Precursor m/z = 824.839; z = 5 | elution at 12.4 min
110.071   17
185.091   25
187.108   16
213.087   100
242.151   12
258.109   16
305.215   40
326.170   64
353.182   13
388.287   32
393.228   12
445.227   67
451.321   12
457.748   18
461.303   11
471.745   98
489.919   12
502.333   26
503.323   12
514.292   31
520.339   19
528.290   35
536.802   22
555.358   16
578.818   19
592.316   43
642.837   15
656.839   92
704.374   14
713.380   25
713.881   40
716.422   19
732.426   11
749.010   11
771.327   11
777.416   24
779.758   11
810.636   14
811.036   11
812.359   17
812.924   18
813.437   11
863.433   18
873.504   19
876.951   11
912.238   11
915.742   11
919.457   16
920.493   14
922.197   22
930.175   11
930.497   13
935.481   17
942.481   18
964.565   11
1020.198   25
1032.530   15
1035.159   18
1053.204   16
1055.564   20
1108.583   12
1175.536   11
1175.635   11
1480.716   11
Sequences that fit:
- (+304.21)-LHEEEIQELQAQIQEQHVQIDVDVSK(+304.21)PDLT - strong, 90%
Formula: C167[13C]14H293N43[15N]4O61 | Calculated monoisotopic mass: 4119.1621 Da | Share of listed intensity explained: 46% | From protein: Vimentin (VIM, P08670) | Position in protein: 237-266 | Precursor neutral mass: 4119.159 Da
Peak assignments: y(4) (445.227) | y(6) (964.565) | b(2) (555.358) | b(4) (813.437) | b(5) (942.481) | b(5)++ (471.745) | b(6) (1055.564) | b(6)++ (528.290) | b(7)++ (592.316) | b(8)++ (656.839) | b(9)++ (713.380) | b(10)++ (777.416) | b(11)++ (812.924) | b(12)++ (876.951) | y(18)-H2O++ (1175.635) | b(9)-H2O++ (704.374) | PDL internal (326.170) | Imm-H (110.071) | whole tag (305.215) | b(9)++ iso1 (713.881)

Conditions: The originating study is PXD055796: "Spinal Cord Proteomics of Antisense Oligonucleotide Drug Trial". In terms of species, the sample is from Homo sapiens. Experimental condition: run type: fraction series; material: spinal cord tissue; extract: high-pH reversed-phase peptide fraction; fraction: 62. Proteins were digested with trypsin. The instrument in this experiment was Orbitrap Astral; ions were fragmented by HCD.